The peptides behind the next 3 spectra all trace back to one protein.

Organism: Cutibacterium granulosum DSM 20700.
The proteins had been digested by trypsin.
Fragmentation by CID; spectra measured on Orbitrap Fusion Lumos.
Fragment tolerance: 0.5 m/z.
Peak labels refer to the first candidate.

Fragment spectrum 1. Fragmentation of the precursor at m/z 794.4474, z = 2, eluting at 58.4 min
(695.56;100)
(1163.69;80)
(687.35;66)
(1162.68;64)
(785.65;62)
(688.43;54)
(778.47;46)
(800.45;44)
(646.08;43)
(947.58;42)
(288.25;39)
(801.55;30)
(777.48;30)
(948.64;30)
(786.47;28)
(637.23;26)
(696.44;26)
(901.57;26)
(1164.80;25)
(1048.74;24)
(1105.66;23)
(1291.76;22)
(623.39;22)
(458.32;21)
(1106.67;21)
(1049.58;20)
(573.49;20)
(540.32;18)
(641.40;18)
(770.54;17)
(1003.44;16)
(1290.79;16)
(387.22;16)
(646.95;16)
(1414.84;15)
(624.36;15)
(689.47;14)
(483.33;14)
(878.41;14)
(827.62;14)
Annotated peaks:
y2: 288.25
y3: 387.22
y4: 458.32
y5: 573.49
y6: 687.35
y7: 800.45
y8: 947.58
y9: 1048.74
y10: 1105.66
y11: 1162.68
y12: 1290.79
y12 2+: 646.08
y13 2+: 695.56
b5: 483.33
b6: 540.32
b7: 641.40
b9: 901.57
b7-H2O: 623.39
b8-H2O: 770.54
precursor-H2O 2+: 785.65
y8 13C: 948.64
y9 13C: 1049.58
Matches:
- VVVQGGTFLNDAVLR (firm)

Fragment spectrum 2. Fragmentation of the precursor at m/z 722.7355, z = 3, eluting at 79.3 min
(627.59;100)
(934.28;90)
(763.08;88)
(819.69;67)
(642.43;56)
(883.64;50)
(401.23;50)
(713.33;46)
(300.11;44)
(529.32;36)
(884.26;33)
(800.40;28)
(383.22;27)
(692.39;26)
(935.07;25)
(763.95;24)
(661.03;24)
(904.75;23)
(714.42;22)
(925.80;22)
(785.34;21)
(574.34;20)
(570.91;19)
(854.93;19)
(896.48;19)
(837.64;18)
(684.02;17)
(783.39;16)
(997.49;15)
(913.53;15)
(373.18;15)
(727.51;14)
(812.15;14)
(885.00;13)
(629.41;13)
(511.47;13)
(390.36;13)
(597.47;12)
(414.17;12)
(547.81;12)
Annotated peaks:
y11 2+: 570.91
y12 2+: 627.59
y13 2+: 684.02
y14 2+: 727.51
y15 2+: 763.08
y16 2+: 819.69
y17 2+: 854.93
y19 2+: 934.28
y20 3+: 661.03
b3: 300.11
b4: 401.23
b6: 529.32
b8: 713.33
b9: 800.40
b10: 913.53
b4-H2O: 383.22
a4: 373.18
b7 or b14 2+: 642.43
y8 or y18 2+: 883.64
b8 13C: 714.42
Matches:
- ADITGALASLLADAAEALPARR (firm)

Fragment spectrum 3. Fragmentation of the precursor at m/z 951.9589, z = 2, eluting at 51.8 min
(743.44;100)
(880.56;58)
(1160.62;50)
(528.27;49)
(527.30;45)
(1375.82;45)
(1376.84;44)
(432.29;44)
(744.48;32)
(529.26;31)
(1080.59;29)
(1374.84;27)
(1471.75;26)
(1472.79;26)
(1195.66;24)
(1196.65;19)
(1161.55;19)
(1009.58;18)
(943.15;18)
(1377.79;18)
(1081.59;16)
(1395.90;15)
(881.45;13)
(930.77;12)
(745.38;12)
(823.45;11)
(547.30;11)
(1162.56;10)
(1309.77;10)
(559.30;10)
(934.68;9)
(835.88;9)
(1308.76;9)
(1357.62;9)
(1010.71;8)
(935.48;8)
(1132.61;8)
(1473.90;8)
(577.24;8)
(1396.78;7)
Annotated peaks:
y4: 432.29
y5: 547.30
y7: 743.44
y8: 880.56
y9: 1009.58
y10: 1080.59
y11: 1195.66
y12: 1308.76
y13: 1395.90
b8: 823.45
b11: 1160.62
b14: 1471.75
b6-H2O: 577.24
a11: 1132.61
precursor-H2O 2+: 943.15
y7 13C: 744.48
y8 13C: 881.45
y9 13C: 1010.71
y10 13C: 1081.59
b11 13C: 1161.55
y11 13C: 1196.65
y13 13C: 1396.78
b14 13C: 1472.79
Matches:
- SFAAMSLDAEHPVDLGSR (firm)

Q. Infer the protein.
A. CoA-substrate-specific enzyme activase (H641_01653, U1GMX3).

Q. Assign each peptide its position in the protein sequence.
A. ADITGALASLLADAAEALPARR (42-63), SFAAMSLDAEHPVDLGSR (469-486), VVVQGGTFLNDAVLR (537-551).

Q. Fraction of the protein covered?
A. 55 of 1492 residues, which is 4%.